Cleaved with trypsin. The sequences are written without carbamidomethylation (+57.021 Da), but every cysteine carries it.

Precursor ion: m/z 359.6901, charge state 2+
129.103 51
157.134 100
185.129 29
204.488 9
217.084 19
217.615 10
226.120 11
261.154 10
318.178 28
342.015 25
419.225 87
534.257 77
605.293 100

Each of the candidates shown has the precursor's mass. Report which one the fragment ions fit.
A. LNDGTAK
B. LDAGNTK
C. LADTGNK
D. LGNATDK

LADTGNK, listed as C.

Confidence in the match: near certain, 99%
Fragment assignments: 129.103 y1-H2O, 157.134 a2, 185.129 b2, 217.084 internal DT, 261.154 y2, 318.178 y3, 419.225 y4, 534.257 y5, 605.293 y6